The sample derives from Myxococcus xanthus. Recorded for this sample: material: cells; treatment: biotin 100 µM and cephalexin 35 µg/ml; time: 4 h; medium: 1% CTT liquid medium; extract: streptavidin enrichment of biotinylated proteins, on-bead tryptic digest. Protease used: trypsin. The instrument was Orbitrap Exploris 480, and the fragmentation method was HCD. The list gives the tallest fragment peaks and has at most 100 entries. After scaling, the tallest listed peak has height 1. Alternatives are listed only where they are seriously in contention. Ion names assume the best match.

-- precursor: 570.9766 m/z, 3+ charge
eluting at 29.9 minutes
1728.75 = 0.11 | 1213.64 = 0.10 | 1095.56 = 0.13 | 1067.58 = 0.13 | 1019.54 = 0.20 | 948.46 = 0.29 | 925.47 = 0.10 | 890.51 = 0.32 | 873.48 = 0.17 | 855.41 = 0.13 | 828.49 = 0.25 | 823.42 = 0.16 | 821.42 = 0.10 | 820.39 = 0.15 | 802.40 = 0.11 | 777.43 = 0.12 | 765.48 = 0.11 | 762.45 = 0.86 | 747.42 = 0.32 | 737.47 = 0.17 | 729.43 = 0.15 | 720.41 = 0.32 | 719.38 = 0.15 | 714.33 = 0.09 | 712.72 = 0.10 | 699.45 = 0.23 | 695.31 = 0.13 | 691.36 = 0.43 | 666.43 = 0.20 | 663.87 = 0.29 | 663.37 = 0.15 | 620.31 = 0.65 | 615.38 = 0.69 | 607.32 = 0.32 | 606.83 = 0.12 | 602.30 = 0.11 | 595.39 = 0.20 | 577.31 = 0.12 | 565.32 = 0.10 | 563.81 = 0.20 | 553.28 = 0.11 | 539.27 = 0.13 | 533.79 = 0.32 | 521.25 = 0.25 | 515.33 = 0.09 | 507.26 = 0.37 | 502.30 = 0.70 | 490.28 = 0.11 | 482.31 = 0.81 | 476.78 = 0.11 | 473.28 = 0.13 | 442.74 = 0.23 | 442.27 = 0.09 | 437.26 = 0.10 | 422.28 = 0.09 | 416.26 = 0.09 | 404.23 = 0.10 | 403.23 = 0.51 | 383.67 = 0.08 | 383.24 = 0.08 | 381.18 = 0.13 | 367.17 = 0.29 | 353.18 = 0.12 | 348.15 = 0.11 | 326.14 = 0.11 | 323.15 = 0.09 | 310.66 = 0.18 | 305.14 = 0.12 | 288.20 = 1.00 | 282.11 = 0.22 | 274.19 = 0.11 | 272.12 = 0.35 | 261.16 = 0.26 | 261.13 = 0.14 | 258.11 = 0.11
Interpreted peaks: 272.12 b3; 383.24 y6++; 416.26 y3; 515.33 y4; 533.79 y9++; 607.32 y10++; 663.87 y11++; 720.41 y12++; 765.48 y6; 1213.64 y10
Ranked matches:
1. DGVLLFN(deam)GEHIVLQR [very likely, 85%]
Modifications: deamidation on N7
Error: -1.2 ppm
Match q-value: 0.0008
Protein: Uncharacterized protein (HNV28_34365, A0A7Y4IQ39)
Location: 99-113
Organism: Myxococcus xanthus
Residues the ladder does not order: D1-V3, N7-E9, H10-I11, L13-R15
Likely also present: HTQPGVAEQFLVDLR/3 at m/z 570.64, with 288.20 y2; 367.17 b3; 403.23 y3; 502.30 y4; 521.25 b5; 615.38 y5; 620.31 b6; 691.36 b7; 762.45 y6; 820.39 b8; 890.51 y7